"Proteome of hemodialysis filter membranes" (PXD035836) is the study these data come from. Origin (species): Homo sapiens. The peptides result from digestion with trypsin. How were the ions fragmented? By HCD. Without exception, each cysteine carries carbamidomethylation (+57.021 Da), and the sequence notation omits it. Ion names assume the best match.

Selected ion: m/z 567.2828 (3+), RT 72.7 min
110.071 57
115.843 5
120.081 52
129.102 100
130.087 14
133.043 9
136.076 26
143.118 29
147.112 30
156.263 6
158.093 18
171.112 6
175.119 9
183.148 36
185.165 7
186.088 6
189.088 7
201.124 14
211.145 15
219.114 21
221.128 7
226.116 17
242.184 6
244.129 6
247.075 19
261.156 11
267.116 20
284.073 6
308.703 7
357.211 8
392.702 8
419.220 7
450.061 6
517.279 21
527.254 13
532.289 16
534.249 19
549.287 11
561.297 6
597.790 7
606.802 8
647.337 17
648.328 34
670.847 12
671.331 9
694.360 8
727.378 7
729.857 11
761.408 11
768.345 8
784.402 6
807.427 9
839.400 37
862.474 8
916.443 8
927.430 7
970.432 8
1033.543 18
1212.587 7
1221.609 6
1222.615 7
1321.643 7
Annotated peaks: 147.11 y1 | 261.16 y2 | 419.22 y4 | 534.25 y5 | 647.34 y6 | 784.40 y7 | 392.70 y7 2+ | 549.29 y10 2+ | 1212.59 y11 | 606.80 y11 2+ | 670.85 y12 2+ | 727.38 y13 2+ | 247.08 b2 | 916.44 b8 | 527.25 b9 2+ | 129.10 y1-H2O | 130.09 y1-NH3 | 244.13 y2-NH3 | 597.79 y11-H2O 2+ | 357.21 int DLK | 110.07 imm(H)
Best candidate: MDLKDLEAHIDSANK, probability 99%
Mods: none; Chemical formula: C71H118N20O26S; Calculated monoisotopic mass: 1698.8247 Da; Cleavages seen: 10 of 14; Protein: Myosin-9 (MYH9, P35579); Residues: 1617-1631; Observed mass: 1698.827 Da; Peptide ends: one end was not made by the enzyme; Residues whose order the peaks leave open: M1-D2, L6-A8, S12-A13